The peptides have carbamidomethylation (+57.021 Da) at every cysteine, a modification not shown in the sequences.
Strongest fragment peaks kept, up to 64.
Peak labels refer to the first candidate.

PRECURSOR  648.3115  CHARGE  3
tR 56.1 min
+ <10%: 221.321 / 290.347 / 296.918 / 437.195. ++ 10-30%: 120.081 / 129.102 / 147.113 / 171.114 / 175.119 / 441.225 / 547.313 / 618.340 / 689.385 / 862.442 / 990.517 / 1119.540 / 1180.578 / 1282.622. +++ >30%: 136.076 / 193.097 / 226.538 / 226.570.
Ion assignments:
* 147.113 = y1 +K
* 547.313 = y5
* 618.340 = y6 +A
* 689.385 = y7 +A
* 990.517 = y10 +TAE
* 1119.540 = y11 +E
* 1282.622 = y12 +Y
* 129.102 = y1-H2O
* 193.097 = a2
* 441.225 = internal GFVH
* 120.081 = imm. F
* 136.076 = imm. Y
Rank 1: GYGFVHYETAEAAESAIK (prob. 0.90)
Modified residues: none | Elemental formula: C88H127N21O29 | Error: +0.9 ppm | Cleavages seen: 7 of 17 | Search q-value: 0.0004 | Measured neutral mass: 1941.913 Da

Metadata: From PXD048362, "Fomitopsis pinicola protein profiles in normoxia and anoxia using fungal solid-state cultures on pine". Species of origin: Fomitopsis pinicola. Digestion: trypsin. Recorded on Orbitrap Exploris 480.